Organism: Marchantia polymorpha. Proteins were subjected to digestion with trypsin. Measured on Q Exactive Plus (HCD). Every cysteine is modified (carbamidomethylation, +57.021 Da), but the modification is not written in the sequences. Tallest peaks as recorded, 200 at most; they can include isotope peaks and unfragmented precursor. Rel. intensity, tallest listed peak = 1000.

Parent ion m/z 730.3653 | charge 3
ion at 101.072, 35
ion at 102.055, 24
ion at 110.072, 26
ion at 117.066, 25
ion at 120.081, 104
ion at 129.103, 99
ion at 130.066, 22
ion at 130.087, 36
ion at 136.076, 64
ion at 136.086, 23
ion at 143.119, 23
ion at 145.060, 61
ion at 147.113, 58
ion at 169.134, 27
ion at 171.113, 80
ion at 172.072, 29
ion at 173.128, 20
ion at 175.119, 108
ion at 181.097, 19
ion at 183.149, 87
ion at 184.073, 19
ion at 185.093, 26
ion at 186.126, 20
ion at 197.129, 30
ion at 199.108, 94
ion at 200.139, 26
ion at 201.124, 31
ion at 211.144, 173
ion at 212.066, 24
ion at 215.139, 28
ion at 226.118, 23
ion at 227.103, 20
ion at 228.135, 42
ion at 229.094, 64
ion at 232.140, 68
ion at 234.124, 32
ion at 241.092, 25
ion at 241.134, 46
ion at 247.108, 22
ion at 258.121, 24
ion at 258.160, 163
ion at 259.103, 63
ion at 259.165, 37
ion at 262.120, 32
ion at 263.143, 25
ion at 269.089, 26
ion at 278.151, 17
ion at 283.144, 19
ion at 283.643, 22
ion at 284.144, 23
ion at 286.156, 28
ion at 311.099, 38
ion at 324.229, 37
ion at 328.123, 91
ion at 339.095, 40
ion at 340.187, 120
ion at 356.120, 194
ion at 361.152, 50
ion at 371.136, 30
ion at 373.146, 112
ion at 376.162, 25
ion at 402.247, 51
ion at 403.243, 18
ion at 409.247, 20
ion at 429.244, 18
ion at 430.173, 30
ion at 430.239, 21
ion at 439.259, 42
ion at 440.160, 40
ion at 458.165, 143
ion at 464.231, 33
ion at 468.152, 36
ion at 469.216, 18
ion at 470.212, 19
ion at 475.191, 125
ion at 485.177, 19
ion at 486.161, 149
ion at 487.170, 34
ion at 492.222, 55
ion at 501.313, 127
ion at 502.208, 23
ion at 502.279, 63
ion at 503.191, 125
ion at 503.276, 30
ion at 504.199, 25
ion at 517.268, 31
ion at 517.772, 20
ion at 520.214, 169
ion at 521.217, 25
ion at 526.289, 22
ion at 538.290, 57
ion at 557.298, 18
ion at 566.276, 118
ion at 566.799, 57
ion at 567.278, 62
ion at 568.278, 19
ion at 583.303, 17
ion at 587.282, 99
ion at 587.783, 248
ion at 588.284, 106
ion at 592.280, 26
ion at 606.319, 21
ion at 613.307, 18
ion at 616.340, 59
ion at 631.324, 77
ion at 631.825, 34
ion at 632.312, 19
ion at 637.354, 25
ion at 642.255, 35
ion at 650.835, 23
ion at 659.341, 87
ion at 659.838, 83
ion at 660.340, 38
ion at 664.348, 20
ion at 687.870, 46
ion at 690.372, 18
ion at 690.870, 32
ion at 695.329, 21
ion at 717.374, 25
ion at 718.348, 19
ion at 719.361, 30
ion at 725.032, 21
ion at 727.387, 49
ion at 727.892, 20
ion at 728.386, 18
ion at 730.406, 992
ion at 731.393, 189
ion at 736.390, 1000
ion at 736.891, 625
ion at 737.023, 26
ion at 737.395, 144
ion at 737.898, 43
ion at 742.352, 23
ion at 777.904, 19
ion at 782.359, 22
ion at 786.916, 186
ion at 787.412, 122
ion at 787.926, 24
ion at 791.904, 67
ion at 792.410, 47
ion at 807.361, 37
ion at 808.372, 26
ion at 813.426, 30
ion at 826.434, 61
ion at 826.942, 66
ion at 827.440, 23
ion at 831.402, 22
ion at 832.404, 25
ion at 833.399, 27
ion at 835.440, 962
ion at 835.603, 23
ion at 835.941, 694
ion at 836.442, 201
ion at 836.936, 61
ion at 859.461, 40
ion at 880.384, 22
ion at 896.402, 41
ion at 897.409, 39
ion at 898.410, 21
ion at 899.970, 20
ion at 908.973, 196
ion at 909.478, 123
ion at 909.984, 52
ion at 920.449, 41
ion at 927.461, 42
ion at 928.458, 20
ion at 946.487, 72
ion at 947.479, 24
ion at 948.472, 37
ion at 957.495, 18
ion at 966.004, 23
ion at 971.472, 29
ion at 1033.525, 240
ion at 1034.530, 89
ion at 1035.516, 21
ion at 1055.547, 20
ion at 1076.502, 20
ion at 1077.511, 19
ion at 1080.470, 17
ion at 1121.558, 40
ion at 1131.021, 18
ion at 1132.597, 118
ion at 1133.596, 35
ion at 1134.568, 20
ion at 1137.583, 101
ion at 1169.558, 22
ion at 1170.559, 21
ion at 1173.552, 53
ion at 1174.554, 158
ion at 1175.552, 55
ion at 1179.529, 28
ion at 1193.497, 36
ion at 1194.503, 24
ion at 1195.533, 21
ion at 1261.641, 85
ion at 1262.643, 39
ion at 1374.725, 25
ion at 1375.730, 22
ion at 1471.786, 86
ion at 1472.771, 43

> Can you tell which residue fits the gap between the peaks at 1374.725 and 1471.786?
Here the gap is 97.061, a match for proline (P) with its residue mass of 97.053.

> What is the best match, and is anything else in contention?
SGNNFPTPLEVSSKDDVAVGR (prob. 99%)

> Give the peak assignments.
102.055 E immonium, 117.066 a2, 120.081 F immonium, 143.119 int. VA-CO, 145.060 b2, 171.113 int. VA, 172.072 int. GN, 175.119 y1, 181.097 int. PT-H2O, 183.149 int. PL-CO, 199.108 int. PT, 211.144 int. PL, 228.135 int. AVG, 229.094 int. NN, 232.140 y2, 234.124 int. NF-CO, 241.092 b3-H2O, 259.103 b3, 262.120 int. NF, 340.187 int. PLE, 356.120 b4-NH3, 373.146 b4, 376.162 int. NNF, 402.247 y4, 409.247 int. PTPL, 430.239 y8++, 492.222 a5, 501.313 y5, 502.208 b5-H2O, 503.191 b5-NH3, 504.199 b5-NH3 13C, 517.268 y10++, 517.772 y10++ 13C, 520.214 b5, 521.217 b5 13C, 526.289 int. PLEVS, 538.290 int. PTPLE, 566.799 y11++, 616.340 y6, 631.324 y12++, 631.825 y12++ 13C, 637.354 int. PTPLEV, 687.870 y13++, 727.387 y14-H2O++, 727.892 y14-H2O++ 13C, 736.390 y14++, 736.891 y14++ 13C, 737.395 y14++ 13C2, 737.898 y14++ 13C3, 777.904 y15-H2O++, 786.916 y15++, 787.412 y15++ 13C, 826.434 y16-H2O++, 826.942 y16-H2O++ 13C, 827.440 y16-H2O++ 13C2, 835.440 y16++, 835.941 y16++ 13C, 836.442 y16++ 13C2, 836.936 y16++ 13C3, 859.461 y8, 899.970 y17-H2O++, 908.973 y17++, 909.478 y17++ 13C, 909.984 y17++ 13C2, 946.487 y9, 957.495 y18-NH3++, 966.004 y18++, 1033.525 y10, 1034.530 y10 13C, 1132.597 y11, 1133.596 y11 13C, 1261.641 y12, 1262.643 y12 13C, 1374.725 y13, 1375.730 y13 13C, 1471.786 y14

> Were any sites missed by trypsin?
Yes; the enzyme missed 1, after K14.

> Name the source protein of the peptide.
aspartate-semialdehyde dehydrogenase (AXG93_369s1070, A0A176VTS1), residues 439 to 459; number of other genes with the same peptide: 1.